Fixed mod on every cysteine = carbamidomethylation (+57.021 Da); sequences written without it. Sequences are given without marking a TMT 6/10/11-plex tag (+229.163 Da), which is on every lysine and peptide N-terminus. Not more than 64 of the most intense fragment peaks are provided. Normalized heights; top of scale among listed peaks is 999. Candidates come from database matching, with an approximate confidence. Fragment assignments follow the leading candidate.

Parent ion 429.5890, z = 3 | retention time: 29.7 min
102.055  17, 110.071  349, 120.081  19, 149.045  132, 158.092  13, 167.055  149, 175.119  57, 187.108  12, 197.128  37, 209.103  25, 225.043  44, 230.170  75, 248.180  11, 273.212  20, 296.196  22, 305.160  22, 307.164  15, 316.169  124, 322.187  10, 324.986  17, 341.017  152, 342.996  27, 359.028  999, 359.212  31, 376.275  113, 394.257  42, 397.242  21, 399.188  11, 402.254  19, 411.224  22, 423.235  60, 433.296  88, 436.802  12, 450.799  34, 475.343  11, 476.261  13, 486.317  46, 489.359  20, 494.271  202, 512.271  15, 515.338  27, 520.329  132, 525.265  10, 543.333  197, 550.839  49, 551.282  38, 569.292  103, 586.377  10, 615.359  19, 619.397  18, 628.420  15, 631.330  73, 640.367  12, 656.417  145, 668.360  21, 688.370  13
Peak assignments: 110.071 -> imm H | 494.271 -> y4 | 543.333 -> b3 | 656.417 -> b4 | 316.169 -> y5^2+ | 230.170 -> cleaved tag | 631.330 -> y5 | 423.235 -> y3 | 175.119 -> y1 | 359.212 -> b1 | 515.338 -> a3 | 305.160 -> y2-NH3 | 397.242 -> b5^2+ | 402.254 -> a2 | 120.081 -> imm F | 102.055 -> imm E | 307.164 -> y5-H2O^2+ | 628.420 -> a4 | 476.261 -> y4-H2O | 158.092 -> y1-NH3 | 322.187 -> y2
Likeliest peptide: EALLHATFR
Confidence in the match: fairly high, 90%
Other possibilities: none found
Modifications: only the fixed ones
Elemental formula: C56[13C]4H96N15[15N]O15
Monoisotopic mass: 1285.7346 Da
Backbone bonds with an ion: 7 of 8
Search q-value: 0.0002

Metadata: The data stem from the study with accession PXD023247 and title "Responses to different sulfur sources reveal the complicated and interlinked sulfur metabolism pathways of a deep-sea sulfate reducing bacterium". The specimen is from Oceanidesulfovibrio marinus. A sulfate-reducing bacterium isolated from deep-sea cold seep sediment was grown in sulfate-reducing medium with different added sulfur sources (sulfate, thiosulfate, sulfite, sulfide) or incubated in situ at a cold seep versus the laboratory, and its proteome was compared by TMT-labelled quantitative proteomics. The runs are high-pH reverse-phase fractions of a pooled TMT-labelled peptide mixture. Recorded for this sample: run type: fraction series; strain: CS1; material: cells. The protease here was trypsin. Measured on Q Exactive Plus (HCD).